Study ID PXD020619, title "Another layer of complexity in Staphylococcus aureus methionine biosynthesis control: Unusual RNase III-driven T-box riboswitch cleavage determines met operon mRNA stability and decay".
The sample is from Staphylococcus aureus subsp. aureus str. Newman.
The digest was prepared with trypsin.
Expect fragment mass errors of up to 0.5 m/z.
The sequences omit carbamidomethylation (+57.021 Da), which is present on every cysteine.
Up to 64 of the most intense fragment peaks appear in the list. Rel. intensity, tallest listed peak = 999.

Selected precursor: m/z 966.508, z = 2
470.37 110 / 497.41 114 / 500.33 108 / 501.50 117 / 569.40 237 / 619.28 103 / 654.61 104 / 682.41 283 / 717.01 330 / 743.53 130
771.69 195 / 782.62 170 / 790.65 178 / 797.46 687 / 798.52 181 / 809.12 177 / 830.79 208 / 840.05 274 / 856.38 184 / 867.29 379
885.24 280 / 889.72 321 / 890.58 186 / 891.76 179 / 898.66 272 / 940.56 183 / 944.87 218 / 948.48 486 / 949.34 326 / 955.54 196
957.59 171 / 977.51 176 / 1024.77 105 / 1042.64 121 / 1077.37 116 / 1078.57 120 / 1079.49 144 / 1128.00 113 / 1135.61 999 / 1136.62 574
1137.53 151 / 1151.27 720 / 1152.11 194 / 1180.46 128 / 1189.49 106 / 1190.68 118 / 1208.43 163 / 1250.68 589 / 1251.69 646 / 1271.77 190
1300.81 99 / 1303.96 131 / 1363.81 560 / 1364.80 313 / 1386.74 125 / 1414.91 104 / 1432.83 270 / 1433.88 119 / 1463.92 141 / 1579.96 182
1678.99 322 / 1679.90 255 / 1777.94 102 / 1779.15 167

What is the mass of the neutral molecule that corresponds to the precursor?
1931.001 Da, which is the difference m/z − 1.00728 multiplied by 2.

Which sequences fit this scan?
K(+8)GFEVLDGTSFNEFVVK(+8)
Confidence: high

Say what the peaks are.
500.33 y_4, 743.53 y_6, 890.58 y_7, 977.51 y_8, 1078.57 y_9, 1135.61 y_10, 1250.68 y_11, 1363.81 y_12, 898.66 y_16^2, 470.37 b_4, 569.40 b_5, 797.46 b_7, 955.54 b_9, 1042.64 b_10, 1432.83 b_13, 717.01 b_13^2, 1579.96 b_14, 790.65 b_14^2, 1678.99 b_15, 840.05 b_15^2, 1777.94 b_16, 682.41 b_6 or y_12^2, 889.72 b_16^2 or y_16-H2O^2, 957.59 precursor-H2O^2, 798.52 b_7 iso1, 1136.62 y_10 iso1, 1364.80 y_12 iso1, 1433.88 b_13 iso1, 1679.90 b_15 iso1